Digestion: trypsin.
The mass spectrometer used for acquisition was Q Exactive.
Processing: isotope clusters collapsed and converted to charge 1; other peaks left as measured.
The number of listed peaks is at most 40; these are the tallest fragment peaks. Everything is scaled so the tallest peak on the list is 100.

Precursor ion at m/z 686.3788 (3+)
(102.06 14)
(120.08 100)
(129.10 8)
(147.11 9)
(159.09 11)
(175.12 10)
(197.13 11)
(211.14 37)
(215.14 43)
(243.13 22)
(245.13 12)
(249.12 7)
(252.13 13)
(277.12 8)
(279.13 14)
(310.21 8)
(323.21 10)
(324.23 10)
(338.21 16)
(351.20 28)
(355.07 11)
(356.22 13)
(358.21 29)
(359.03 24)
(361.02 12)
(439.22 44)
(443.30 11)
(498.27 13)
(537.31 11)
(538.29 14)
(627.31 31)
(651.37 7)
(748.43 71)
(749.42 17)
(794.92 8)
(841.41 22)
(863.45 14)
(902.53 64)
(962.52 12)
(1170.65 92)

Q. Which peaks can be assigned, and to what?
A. 147.11 = y1; 439.22 = y3; 538.29 = y4; 651.37 = y5; 748.43 = y6; 863.45 = y7; 962.52 = y8; 794.92 = y14²⁺; 243.13 = b2; 356.22 = b3; 129.10 = y1-H2O; 338.21 = b3-H2O; 102.06 = a1; 215.14 = a2; 211.14 = internal LP; 249.12 = internal FE-CO; 252.13 = internal PPG; 277.12 = internal FE; 310.21 = internal PLV; 324.23 = internal LLP; 351.20 = internal PPGV; 120.08 = immonium F

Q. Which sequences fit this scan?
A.
1. EILLPPGVFEVDPLVYEK (0.99)